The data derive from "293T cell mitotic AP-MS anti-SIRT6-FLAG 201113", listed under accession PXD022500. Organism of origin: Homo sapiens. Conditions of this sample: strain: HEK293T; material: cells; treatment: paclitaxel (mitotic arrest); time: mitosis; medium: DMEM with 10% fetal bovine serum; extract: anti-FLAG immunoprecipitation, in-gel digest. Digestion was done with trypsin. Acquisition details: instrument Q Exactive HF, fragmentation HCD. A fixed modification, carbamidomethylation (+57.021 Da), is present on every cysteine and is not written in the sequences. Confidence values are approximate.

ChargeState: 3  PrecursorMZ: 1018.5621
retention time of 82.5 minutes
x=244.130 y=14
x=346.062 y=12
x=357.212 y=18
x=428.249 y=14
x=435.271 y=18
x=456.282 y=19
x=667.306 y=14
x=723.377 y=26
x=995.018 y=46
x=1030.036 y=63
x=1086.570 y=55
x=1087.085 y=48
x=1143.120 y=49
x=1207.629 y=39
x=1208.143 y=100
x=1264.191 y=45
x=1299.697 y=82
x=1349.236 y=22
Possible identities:
  DKLVALELLASNIIDAQNSRPIEDLFR (confidence 0.90)
Elemental formula: C135H225N37O43
Precursor mass error: +2.9 ppm
Share of listed intensity explained: 68%
Measured neutral mass: 3052.664 Da
Stretches of unproven order: D1-K2, A10-D15, A16-D24, L25-R27
Ion assignments:
x=244.130 y=14 = b2
x=346.062 y=12 = none
x=357.212 y=18 = b3
x=428.249 y=14 = int. SNII
x=435.271 y=18 = y3
x=456.282 y=19 = b4
x=667.306 y=14 = none
x=723.377 y=26 = y12 2+
x=995.018 y=46 = none
x=1030.036 y=63 = y18 2+
x=1086.570 y=55 = y19 2+
x=1087.085 y=48 = none
x=1143.120 y=49 = y20 2+
x=1207.629 y=39 = y21 2+
x=1208.143 y=100 = none
x=1264.191 y=45 = y22 2+
x=1299.697 y=82 = y23 2+
x=1349.236 y=22 = y24 2+